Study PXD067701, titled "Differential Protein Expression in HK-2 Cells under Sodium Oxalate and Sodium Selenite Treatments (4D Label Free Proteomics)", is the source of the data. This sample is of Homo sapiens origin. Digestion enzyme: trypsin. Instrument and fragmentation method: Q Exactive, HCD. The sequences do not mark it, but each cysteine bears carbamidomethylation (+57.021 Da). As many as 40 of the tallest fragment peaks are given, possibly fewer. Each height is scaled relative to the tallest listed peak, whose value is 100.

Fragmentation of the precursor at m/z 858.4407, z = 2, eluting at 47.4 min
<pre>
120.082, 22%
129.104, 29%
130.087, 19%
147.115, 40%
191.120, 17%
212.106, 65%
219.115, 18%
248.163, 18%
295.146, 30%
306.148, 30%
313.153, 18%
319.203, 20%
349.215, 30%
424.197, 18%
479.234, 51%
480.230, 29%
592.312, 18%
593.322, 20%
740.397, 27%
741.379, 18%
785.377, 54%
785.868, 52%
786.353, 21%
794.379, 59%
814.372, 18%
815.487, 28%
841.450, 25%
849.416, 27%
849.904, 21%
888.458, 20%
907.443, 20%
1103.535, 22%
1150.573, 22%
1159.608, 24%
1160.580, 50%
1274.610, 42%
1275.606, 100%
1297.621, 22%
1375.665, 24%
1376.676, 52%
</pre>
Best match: AFSLFDKDGDGTITTK
Estimated confidence: 0.90
Modified residues: none | Calculated mass: 1714.8414 Da | Precursor error: +14.8 ppm | Bond coverage: 8 of 15 | Protein: Calmodulin-1 (CALM1, P0DP23) | Location: 16-31 | Organism: Homo sapiens | Peptide ends: one end was not made by the enzyme | Order taken from the database: A1-F2, D6-K7, D8-I13
Fragment ions:
<pre>
120.082, 22% = immonium F
129.104, 29% = y1-H2O
130.087, 19% = y1-NH3
147.115, 40% = y1
191.120, 17% = a2
212.106, 65% = unassigned
219.115, 18% = b2
248.163, 18% = y2
295.146, 30% = unassigned
306.148, 30% = b3
313.153, 18% = unassigned
319.203, 20% = unassigned
349.215, 30% = y3
424.197, 18% = unassigned
479.234, 51% = unassigned
480.230, 29% = unassigned
592.312, 18% = unassigned
593.322, 20% = unassigned
740.397, 27% = unassigned
741.379, 18% = unassigned
785.377, 54% = b15++
785.868, 52% = unassigned
786.353, 21% = unassigned
794.379, 59% = unassigned
814.372, 18% = unassigned
815.487, 28% = unassigned
841.450, 25% = unassigned
849.416, 27% = prec-H2O++
849.904, 21% = unassigned
888.458, 20% = unassigned
907.443, 20% = y9
1103.535, 22% = unassigned
1150.573, 22% = y11
1159.608, 24% = unassigned
1160.580, 50% = unassigned
1274.610, 42% = unassigned
1275.606, 100% = unassigned
1297.621, 22% = y12
1375.665, 24% = unassigned
1376.676, 52% = unassigned
</pre>